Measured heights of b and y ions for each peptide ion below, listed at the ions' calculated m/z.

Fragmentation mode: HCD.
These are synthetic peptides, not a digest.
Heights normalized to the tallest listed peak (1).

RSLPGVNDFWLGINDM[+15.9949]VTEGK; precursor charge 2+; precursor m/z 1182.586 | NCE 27
m=839.4370 i=1.000 "b8", m=1285.6688 i=0.750 "b11", m=204.1343 i=0.500 "y2", m=357.2245 i=0.500 "b3",
m=434.2245 i=0.500 "y4", m=680.3284 i=0.500 "y6", m=1079.5038 i=0.500 "y10", m=1172.5847 i=0.500 "b10",
m=1455.7743 i=0.500 "b13", m=1684.8442 i=0.500 "b15", m=909.3982 i=0.250 "y8", m=986.5054 i=0.250 "b9",
m=1525.7356 i=0.250 "y13"

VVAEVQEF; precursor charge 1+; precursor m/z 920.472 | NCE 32
m=399.2238 i=1.000 "b4", m=199.1441 i=0.420 "b2", m=166.0863 i=0.350 "y1", m=270.1812 i=0.350 "b3",
m=498.2922 i=0.210 "b5", m=423.1874 i=0.150 "y3", m=295.1288 i=0.060 "y2", m=626.3508 i=0.060 "b6",
m=755.3934 i=0.060 "b7"

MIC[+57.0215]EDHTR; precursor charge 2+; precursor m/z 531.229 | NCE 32
m=817.3257 i=1.000 "y6", m=409.1665 i=0.310 "y6^2", m=657.2951 i=0.200 "y5", m=413.2256 i=0.170 "y3",
m=465.7085 i=0.140 "y7^2", m=930.4098 i=0.130 "y7", m=245.1318 i=0.110 "b2", m=528.2525 i=0.110 "y4",
m=175.1190 i=0.050 "y1", m=276.1666 i=0.050 "y2", m=405.1625 i=0.030 "b3"

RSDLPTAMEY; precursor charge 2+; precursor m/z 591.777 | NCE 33
m=741.3890 i=1.000 "b7", m=872.4294 i=0.600 "b8", m=182.0812 i=0.380 "y1", m=1001.4720 i=0.380 "b9",
m=472.2514 i=0.230 "b4", m=359.1674 i=0.210 "b3", m=670.3519 i=0.210 "b6", m=311.1237 i=0.050 "y2",
m=442.1642 i=0.030 "y3", m=335.6796 i=0.020 "b6^2", m=569.3042 i=0.020 "b5", m=371.1981 i=0.010 "b7^2",
m=711.3018 i=0.010 "y6"

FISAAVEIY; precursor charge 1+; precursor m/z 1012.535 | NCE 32
m=490.2660 i=1.000 "b5", m=261.1598 i=0.630 "b2", m=589.3344 i=0.430 "b6", m=348.1918 i=0.410 "b3",
m=419.2289 i=0.400 "b4", m=718.3770 i=0.340 "b7", m=295.1652 i=0.240 "y2", m=182.0812 i=0.190 "y1",
m=831.4611 i=0.030 "b8"